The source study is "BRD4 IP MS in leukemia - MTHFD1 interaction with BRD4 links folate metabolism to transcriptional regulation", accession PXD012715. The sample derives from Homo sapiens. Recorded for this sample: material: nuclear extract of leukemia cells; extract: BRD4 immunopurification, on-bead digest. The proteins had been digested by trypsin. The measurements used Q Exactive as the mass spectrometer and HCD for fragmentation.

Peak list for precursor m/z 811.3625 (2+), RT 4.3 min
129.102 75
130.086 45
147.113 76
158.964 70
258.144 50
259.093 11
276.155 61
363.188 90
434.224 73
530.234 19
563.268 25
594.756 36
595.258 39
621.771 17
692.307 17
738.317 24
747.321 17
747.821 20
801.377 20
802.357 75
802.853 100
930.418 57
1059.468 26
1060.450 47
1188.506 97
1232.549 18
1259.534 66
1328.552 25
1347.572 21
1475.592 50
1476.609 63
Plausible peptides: {"KREEEEEEEASEK": 0.99}
Mods: none
Chemical formula: C64H104N18O31
Matched intensity: 86%
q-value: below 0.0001
Protein: Pre-mRNA-splicing factor ATP-dependent RNA helicase DHX16 (DHX16, O60231)
Protein's organism: Homo sapiens
Marked peaks:
129.10 y1-H2O
130.09 y1-NH3
147.11 y1
258.14 y2-H2O
259.09 int(EE)
276.16 y2
363.19 y3
434.22 y4
530.23 b8²⁺
563.27 y5
594.76 b9²⁺
595.26 b9²⁺ isotope
621.77 b10-NH3²⁺
692.31 y6
738.32 b12²⁺
747.32 y12²⁺
747.82 y12²⁺ isotope
801.38 b6
802.36 prec-H2O²⁺
802.85 prec-NH3²⁺
930.42 b7
1059.47 b8
1188.51 b9
1259.53 b10
1328.55 b11-H2O
1476.61 y12-NH3